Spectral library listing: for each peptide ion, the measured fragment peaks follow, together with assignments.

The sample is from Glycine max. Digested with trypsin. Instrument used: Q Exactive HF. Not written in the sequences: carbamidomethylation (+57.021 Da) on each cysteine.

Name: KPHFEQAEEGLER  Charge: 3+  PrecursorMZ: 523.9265
110.072 / 3093 <imm H>
120.081 / 3264 <imm F>
129.102 / 3044
136.076 / 4346
143.117 / 999 <int(GL-CO)>
147.113 / 1378
171.113 / 1016 <int(GL)>
171.149 / 1747
175.119 / 5547 <y1+>
183.112 / 1213
201.086 / 991 <int(AE)>
219.079 / 1021
226.155 / 2969 <b2+>
235.119 / 2966 <int(PH)>
241.081 / 1154
247.074 / 3613
262.151 / 1475
272.172 / 1501
285.133 / 2188 <int(HF)>
304.161 / 2046 <y2+>
345.202 / 1678 <b3-H2O+>
375.683 / 1013 <b6-NH3++>
417.246 / 1135 <y3+>
458.270 / 1781
474.267 / 10000 <y4+>
585.298 / 2369 <y5-H2O+>
586.294 / 995
587.315 / 1196
603.308 / 8833 <y5+>
639.319 / 1537 <b5+>
701.355 / 3582
714.334 / 1747 <y6-H2O+>
732.351 / 4973 <y6+>
767.379 / 1984 <b6+>
800.426 / 1709
803.386 / 3003 <y7+>
838.425 / 1178 <b7+>
846.425 / 1678
847.422 / 2029
915.448 / 1278
Certainty: very strong, 99%

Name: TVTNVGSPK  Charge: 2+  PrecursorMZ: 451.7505
70.066 / 1233 <imm P>
72.081 / 2035 <imm V>
74.061 / 1053 <a1+>
84.045 / 667
84.081 / 588 <imm K-NH3>
86.097 / 9492
101.071 / 853
102.055 / 802
128.107 / 417
129.102 / 1060 <y1-H2O+>
136.076 / 1591
147.113 / 977 <y1+>
155.081 / 1815
157.097 / 475
157.133 / 696
173.092 / 2268
173.128 / 10000 <a2+>
175.118 / 703
183.076 / 1063
193.097 / 1772
201.087 / 1133
201.123 / 2198 <b2+>
216.098 / 812
226.155 / 479 <y2-H2O+>
229.118 / 821
244.165 / 2240 <y2+>
255.145 / 1404
272.172 / 1830
315.203 / 775
331.196 / 479 <y3+>
370.208 / 443 <y4-H2O+>
386.213 / 536
388.217 / 763 <y4+>
473.246 / 3711
487.286 / 644 <y5+>
570.259 / 582
588.273 / 4014
601.329 / 412 <y6+>
701.358 / 1093
702.373 / 2363 <y7+>
Certainty: very strong, 99%

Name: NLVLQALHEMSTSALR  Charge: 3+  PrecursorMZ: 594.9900
129.101 / 820
130.064 / 1223
136.075 / 1576
141.101 / 845
155.118 / 1437
169.133 / 872
175.119 / 2288 <y1+>
183.112 / 2146
185.164 / 1409 <int(LV-CO)>
197.128 / 1409
200.139 / 10000 <a2+>
207.112 / 1393
213.159 / 712 <int(LV)>
215.139 / 1082
228.134 / 3364 <b2+>
233.164 / 646
235.107 / 1094
242.149 / 1859 <int(LQ)>
251.150 / 670 <int(LH)>
267.109 / 757 <int(HE)>
310.212 / 442
313.186 / 2316 <int(LQA)>
322.188 / 390 <int(ALH)>
327.202 / 2279 <b3+>
341.218 / 850 <int(VLQ)>
412.255 / 745 <int(VLQA)>
516.250 / 1548 <y9++>
563.316 / 1260
634.350 / 1351 <y6+>
663.337 / 806 <y12-H2O++>
663.832 / 1215 <y12-NH3++>
710.383 / 700
728.884 / 1326 <y13++>
765.392 / 2467 <y7+>
767.398 / 2100
778.420 / 872 <y14++>
894.430 / 3083 <y8+>
1031.490 / 3850 <y9+>
1144.578 / 915 <y10+>
1215.611 / 1188 <y11+>
Certainty: very strong, 99%

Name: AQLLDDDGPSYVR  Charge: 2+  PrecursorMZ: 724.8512
110.072 / 425
120.081 / 199
129.102 / 516
136.076 / 635 <imm Y>
147.113 / 184
155.081 / 201 <int(GP)>
166.049 / 763
169.098 / 175
171.077 / 203
172.108 / 444 <a2+>
175.119 / 1449 <y1+>
183.076 / 2866 <b2-NH3+>
186.087 / 573
186.124 / 234
199.180 / 1377 <int(LL-CO)>
200.103 / 10000 <b2+>
201.124 / 365
214.154 / 196
227.175 / 470 <int(LL)>
268.165 / 203
274.187 / 428 <y2+>
296.160 / 410 <b3-NH3+>
313.187 / 2815 <b3+>
342.204 / 197 <int(LLD)>
356.156 / 437
621.332 / 496 <y5+>
678.357 / 4773 <y6+>
707.337 / 189
733.415 / 510
793.384 / 1571 <y7+>
835.380 / 185
836.382 / 491
848.440 / 497
908.411 / 1498 <y8+>
961.526 / 767
1005.409 / 212
1023.437 / 2810 <y9+>
1074.601 / 415
1136.521 / 2668 <y10+>
1249.608 / 1853 <y11+>
Certainty: very strong, 99%